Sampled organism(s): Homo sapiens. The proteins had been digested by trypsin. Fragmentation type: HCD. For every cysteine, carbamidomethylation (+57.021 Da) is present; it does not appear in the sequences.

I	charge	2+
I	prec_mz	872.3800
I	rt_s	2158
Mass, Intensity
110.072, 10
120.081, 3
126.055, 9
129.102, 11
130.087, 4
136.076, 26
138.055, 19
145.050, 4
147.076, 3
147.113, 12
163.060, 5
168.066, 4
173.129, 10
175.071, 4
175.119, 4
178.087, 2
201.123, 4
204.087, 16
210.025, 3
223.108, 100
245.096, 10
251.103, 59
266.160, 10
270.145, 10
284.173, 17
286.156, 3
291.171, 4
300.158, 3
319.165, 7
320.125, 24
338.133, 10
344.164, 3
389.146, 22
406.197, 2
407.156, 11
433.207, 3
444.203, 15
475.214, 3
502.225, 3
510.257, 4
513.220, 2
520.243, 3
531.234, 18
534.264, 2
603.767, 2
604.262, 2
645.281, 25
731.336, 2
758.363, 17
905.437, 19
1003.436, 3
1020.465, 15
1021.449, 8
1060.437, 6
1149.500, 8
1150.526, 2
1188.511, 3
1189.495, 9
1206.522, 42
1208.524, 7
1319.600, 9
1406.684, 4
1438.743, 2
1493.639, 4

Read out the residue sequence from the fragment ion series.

The precursor at m/z 872.3800, charge 2+, has a neutral mass of 1742.745 Da.

From the C-terminus, the y series, with water plus one proton (19.018) as its origin:
y1 147.113: +128.095 = K
y2 284.173: +137.060 = H
y3 444.203: +160.030 = C(+57.02)
y4 531.234: +87.031 = S
y5 645.281: +114.047 = N
y6 758.363: +113.082 = L/I
y7 905.437: +147.074 = F
y8 1020.465: +115.028 = D
y9 1149.500: +129.035 = E
y10 1206.522: +57.022 = G
y11 1319.600: +113.078 = L/I
End of the y ladder to MH+: 424.15 = a gap that this step does not resolve

b ions: N-terminus first, starting mass one proton (1.007):
b2 251.103: +250.096 = a gap (could be S + Y, in either order)
b3 338.133: +87.030 = S

From b 338.133, y 1319.600 and the neutral mass: 87.03 = S

From these steps alone: [250.096]SSLGEDFLNSCHK. L = Leu or Ile.

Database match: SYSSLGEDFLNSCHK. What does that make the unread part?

- SY: calculated 250.095, observed 250.096
Whole peptide: calculated 1742.757 Da, measured 1742.745.

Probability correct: 0.90
Assigned peaks: immonium H = 110.07, immonium F = 120.08, y1-H2O = 129.10, y1-NH3 = 130.09, immonium Y = 136.08, internal SS-CO = 147.08, y1 = 147.11, internal SL-CO = 173.13, internal SS = 175.07, internal SL = 201.12, a2 = 223.11, b2 = 251.10, y2-H2O = 266.16, y2 = 284.17, internal LGE = 300.16, b3-H2O = 320.13, b3 = 338.13, b4-H2O = 407.16, y3 = 444.20, y8-NH3++ = 502.23, y4-H2O = 513.22, b5-H2O = 520.24, y4 = 531.23, y10++ = 603.77, y5 = 645.28, y6 = 758.36, y7 = 905.44, y8-NH3 = 1003.44, y8 = 1020.47, y9 = 1149.50, y10-H2O = 1188.51, y10-NH3 = 1189.50, y10 = 1206.52, y11 = 1319.60